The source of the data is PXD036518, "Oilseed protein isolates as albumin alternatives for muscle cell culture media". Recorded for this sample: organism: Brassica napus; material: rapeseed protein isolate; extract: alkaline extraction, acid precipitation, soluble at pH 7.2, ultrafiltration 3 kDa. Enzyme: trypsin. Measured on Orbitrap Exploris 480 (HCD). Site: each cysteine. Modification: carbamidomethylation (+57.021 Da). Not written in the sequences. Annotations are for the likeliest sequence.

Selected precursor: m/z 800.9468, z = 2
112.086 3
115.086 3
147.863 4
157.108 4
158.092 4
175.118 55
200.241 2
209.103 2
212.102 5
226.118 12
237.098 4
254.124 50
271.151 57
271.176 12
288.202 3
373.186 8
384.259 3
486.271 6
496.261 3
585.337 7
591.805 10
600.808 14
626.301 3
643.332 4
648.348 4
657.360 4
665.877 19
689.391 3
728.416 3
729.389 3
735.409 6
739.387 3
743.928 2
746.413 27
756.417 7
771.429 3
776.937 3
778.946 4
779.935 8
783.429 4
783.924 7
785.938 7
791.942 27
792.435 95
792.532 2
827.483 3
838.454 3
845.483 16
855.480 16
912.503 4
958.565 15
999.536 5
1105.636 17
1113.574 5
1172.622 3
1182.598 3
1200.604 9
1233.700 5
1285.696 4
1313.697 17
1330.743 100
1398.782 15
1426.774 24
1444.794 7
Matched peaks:
175.118,y(1) +R
288.202,y(2) +L
689.391,y(6)
746.413,y(7) +G
845.483,y(8) +V
958.565,y(9) +L
1105.636,y(10) +F
1233.700,y(11) +Q
1330.743,y(12) +P
665.877,y(12)++
743.928,y(13)++ +R
271.151,b(2) +NR
496.261,b(4) +PQ
643.332,b(5) +F
756.417,b(6) +L
855.480,b(7) +V
912.503,b(8) +G
999.536,b(9) +S
1113.574,b(10) +N
1200.604,b(11) +S
600.808,b(11)++
1313.697,b(12) +L
1426.774,b(13) +L
157.108,y(1)-H2O
158.092,y(1)-NH3
271.176,y(2)-NH3
384.259,y(3)-NH3
585.337,y(5)-NH3
729.389,y(7)-NH3
735.409,y(13)-NH3++
254.124,b(2)-NH3
626.301,b(5)-NH3
739.387,b(6)-NH3
838.454,b(7)-NH3
1182.598,b(11)-H2O
591.805,b(11)-H2O++
648.348,b(12)-H2O++
728.416,a(6)
827.483,a(7)
1172.622,a(11)
1285.696,a(12)
1398.782,a(13)
791.942,precursor-H2O++
792.435,precursor-NH3++
226.118,internal PQ
373.186,internal PQF
486.271,internal PQFL
112.086,imm R-NH3
Candidates, best first:
- NRPQFLVGSNSLLR: 0.99
PTMs: none
Formula: C70H117N23O20
Theoretical neutral mass: 1599.8845 Da
Precursor mass error: -3.4 ppm
Bond coverage: 13 of 13
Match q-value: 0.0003